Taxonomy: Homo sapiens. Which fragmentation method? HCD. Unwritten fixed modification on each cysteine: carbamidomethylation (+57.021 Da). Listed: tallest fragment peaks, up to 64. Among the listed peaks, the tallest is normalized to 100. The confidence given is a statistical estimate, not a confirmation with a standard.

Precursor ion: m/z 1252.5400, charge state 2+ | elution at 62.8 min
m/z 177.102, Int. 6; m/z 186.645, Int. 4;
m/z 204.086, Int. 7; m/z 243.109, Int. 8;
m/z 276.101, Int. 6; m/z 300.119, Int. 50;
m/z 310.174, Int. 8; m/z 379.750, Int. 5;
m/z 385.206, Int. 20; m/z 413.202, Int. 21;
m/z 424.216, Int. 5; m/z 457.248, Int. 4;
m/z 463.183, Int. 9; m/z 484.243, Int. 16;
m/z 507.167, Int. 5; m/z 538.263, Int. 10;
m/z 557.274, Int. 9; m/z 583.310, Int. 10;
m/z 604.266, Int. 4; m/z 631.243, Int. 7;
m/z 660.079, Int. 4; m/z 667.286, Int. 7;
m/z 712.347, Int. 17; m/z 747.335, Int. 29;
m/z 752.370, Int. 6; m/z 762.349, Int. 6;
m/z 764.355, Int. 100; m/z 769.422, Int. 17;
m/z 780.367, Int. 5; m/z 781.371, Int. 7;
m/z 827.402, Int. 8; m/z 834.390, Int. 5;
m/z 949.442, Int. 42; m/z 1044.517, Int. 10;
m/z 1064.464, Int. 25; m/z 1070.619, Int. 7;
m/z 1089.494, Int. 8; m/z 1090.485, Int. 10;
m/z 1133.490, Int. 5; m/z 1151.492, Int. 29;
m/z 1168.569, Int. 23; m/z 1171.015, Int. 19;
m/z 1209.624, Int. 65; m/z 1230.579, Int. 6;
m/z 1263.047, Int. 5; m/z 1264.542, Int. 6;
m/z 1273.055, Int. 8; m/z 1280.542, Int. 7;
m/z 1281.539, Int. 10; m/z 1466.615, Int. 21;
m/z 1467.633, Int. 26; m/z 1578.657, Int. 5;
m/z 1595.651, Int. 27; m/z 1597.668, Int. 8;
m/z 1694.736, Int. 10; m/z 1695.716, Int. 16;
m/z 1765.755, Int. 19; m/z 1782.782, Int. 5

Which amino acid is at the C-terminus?
K (lysine).

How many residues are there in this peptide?
It contains 21 residues.

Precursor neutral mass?
The neutral mass is 2503.065 Da, from (m/z − 1.00728) × 2.

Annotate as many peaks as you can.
{"y2 +YK": 310.174, "y3 +N": 424.216, "y4 +N": 538.263, "y6 +PE": 764.355, "y8 +GQ": 949.442, "y9 +N[Deamidated]": 1064.464, "y10 +S": 1151.492, "y11 +E": 1280.542, "y12 +W": 1466.615, "y13 +E": 1595.651, "y14 +V": 1694.736, "y6-17": 747.335, "y10-18": 1133.490, "y13-17": 1578.657, "int(PSD)": 300.119, "int(PSDI)": 413.202, "int(YPSD)": 463.183, "y11 iso1": 1281.539}

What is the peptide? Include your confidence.
FYPSDISVEWESN[Deamidated]GQPENNYK
Confidence: 0.90

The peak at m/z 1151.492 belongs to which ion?
What appears at m/z 1151.492 is y10, namely the last 10 residues (SNGQPENNYK), charge 1+.